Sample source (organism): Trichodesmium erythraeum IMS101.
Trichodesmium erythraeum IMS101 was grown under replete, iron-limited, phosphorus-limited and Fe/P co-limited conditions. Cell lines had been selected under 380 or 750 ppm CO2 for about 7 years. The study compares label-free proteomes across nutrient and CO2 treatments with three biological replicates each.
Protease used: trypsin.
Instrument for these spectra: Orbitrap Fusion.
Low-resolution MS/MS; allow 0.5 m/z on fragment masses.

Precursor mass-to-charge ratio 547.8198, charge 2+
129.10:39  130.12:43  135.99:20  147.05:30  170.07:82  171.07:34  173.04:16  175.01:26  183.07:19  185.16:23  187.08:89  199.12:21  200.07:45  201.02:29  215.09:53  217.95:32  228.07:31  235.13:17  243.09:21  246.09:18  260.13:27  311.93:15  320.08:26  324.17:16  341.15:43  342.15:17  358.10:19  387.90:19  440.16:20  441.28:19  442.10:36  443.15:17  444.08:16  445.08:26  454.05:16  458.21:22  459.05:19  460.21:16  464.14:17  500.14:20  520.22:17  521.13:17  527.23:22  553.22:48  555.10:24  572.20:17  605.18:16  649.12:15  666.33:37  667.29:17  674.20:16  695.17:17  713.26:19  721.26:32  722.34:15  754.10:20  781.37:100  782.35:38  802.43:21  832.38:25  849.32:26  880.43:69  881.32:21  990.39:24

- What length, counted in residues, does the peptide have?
  Residues: 9.

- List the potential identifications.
  #1 TLVDLLQHR | 99%

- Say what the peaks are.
  781.37 is y6 | 187.08 is a2 | 880.43 is y7 | 215.09 is b2 | 553.22 is y4 | 782.35 is y6 13C | 666.33 is y5 | 175.01 is y1 | 881.32 is y7 13C | 440.16 is y3 | 667.29 is y5 13C

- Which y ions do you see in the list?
  y1, y3, y4, y5, y6 and y7.